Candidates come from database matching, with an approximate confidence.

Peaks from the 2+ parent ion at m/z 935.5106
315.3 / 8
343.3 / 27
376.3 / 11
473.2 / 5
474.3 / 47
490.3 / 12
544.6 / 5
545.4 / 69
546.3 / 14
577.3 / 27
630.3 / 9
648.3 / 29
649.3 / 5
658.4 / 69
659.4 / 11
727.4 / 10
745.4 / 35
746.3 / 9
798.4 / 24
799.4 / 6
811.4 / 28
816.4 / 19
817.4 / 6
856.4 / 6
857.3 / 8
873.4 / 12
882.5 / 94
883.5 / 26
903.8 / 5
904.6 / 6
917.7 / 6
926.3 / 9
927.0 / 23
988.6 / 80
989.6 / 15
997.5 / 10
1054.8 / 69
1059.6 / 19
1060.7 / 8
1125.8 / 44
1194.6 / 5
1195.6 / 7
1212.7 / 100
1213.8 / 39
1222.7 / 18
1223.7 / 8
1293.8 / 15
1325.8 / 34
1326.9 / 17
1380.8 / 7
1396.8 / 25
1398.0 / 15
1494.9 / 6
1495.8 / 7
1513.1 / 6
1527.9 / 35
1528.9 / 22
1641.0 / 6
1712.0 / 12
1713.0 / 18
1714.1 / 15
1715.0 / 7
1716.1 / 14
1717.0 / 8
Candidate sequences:
- [+229.1629]-IMAISAGDAYASNK[+229.1629], probability 99%
Modifications: a TMT 6/10/11-plex tag on the N-terminus and a TMT 6/10/11-plex tag on K14 | Molecular formula: C76[13C]8H138N18[15N]2O25S | Mass error: -0.3 ppm | Intensity explained: 89% | Backbone bonds with an ion: 13 of 13 | Protein match: Plakophilin-2 (PKP2, Q99959) | Protein's organism: Homo sapiens | Precursor neutral mass: 1869.007 Da | Stretches of unproven order: none
What each peak is:
315.3 a1
343.3 b1
376.3 y1
473.2 y2-NH3
474.3 b2
490.3 y2
545.4 b3
546.3 b3+i
577.3 y3
630.3 y4-H2O or a4
648.3 y4
649.3 y4+i
658.4 b4
659.4 b4+i
727.4 b5-H2O
745.4 b5
746.3 b5+i
798.4 b6-H2O
799.4 b6-H2O+i
811.4 y5
816.4 b6
817.4 b6+i
873.4 b7
882.5 y6
883.5 y6+i
926.3 precursor-H2O^2
988.6 b8
989.6 b8+i
997.5 y7
1054.8 y8
1059.6 b9
1060.7 b9+i
1125.8 y9
1195.6 y10-NH3
1212.7 y10
1213.8 y10+i
1222.7 b10
1223.7 b10+i
1293.8 b11
1325.8 y11
1326.9 y11+i
1380.8 b12
1396.8 y12
1398.0 y12+i
1494.9 b13
1495.8 b13+i
1527.9 y13
1528.9 y13+i

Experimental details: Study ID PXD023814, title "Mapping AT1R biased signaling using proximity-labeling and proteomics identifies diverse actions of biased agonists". Source organism: Homo sapiens. Sample conditions: material: cells (streptavidin-enriched proximity-labeled proteins); genotype: doxycycline-inducible AT1R-APEX overexpression; extract: biotin-streptavidin enrichment; method: TMT multiplexed labeling, Orbitrap. Digestion: trypsin. Spectra were acquired by CID fragmentation. Low-resolution MS/MS; allow 0.5 m/z on fragment masses.